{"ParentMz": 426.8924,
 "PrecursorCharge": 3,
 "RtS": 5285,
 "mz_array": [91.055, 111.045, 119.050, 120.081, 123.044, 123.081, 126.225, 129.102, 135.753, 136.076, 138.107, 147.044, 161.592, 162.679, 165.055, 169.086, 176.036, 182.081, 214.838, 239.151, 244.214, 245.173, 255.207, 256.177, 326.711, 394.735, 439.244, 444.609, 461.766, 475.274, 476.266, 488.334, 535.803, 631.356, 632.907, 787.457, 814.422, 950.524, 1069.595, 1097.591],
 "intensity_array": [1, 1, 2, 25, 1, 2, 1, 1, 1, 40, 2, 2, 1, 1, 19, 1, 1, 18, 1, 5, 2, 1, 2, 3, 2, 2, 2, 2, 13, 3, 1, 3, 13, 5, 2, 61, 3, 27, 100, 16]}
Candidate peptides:
- VRFLDRYFY 99%
Mods: none
Elemental formula: C63H87N15O14
Theoretical neutral mass: 1277.6557 Da
Precursor error: -0.3 ppm
Backbone bonds with an ion: 5 of 8
Protein match: HLA class II histocompatibility antigen, DRB1 beta chain (HLA-DRB1, P01911)
Position in protein: 53-61
Taxon: Homo sapiens
Precursor neutral mass: 1277.655 Da
Fragment matches: 182.081 y1 +Y, 256.177 b2 +VR, 631.356 b5 +FLD, 787.457 b6 +R, 950.524 b7 +Y, 1097.591 b8 +F, 239.151 b2-NH3, 120.081 b2-NH3++, 1069.595 a8, 136.076 immonium Y

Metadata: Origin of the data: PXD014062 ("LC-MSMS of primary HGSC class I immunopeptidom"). The origin of the sample is Homo sapiens. No protease step here; the peptides were measured undigested. The measurements were made on Q Exactive HF.